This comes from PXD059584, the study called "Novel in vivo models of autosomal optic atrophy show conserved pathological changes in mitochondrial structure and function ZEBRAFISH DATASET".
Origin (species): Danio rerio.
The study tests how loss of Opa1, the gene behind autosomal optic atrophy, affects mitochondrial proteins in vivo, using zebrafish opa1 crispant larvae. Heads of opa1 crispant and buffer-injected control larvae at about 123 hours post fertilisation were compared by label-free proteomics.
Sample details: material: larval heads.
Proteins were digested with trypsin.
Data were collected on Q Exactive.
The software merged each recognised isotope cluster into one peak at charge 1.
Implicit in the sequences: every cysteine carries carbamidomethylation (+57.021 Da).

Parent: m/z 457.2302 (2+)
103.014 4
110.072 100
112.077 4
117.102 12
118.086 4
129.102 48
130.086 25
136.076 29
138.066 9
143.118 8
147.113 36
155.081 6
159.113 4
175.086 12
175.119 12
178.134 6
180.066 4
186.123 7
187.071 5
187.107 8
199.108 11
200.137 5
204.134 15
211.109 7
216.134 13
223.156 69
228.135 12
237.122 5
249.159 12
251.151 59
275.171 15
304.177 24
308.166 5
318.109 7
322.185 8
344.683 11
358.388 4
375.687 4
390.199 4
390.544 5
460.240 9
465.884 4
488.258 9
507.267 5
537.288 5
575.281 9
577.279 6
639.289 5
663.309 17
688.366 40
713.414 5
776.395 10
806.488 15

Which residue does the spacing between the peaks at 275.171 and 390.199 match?
The spacing of 115.028 matches aspartate (D), whose residue mass is 115.027.

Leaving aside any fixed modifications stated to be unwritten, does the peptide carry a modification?
Yes, this peptide has oxidation on W4.

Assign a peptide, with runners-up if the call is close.
HLAW(+15.99)DAGK, probable, 90%

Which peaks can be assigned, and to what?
{"immonium H": 110.07, "y1-18": 129.10, "y1-17": 130.09, "y1": 147.11, "y2-18": 186.12, "int DA": 187.07, "y2-17": 187.11, "y2": 204.13, "a2": 223.16, "b2": 251.15, "y3": 275.17, "b3-18": 304.18, "int W(+15.99)D": 318.11, "b3": 322.19, "y4": 390.20, "b5": 639.29, "y6": 663.31, "y7": 776.40}

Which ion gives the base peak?
m/z 110.072 is due to immonium H, that is, the immonium ion of histidine.

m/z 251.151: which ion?
That peak, m/z 251.151, is b2: the first 2 residues (HL), charge 1+.

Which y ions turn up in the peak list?
y1, y2, y3, y4, y6 and y7.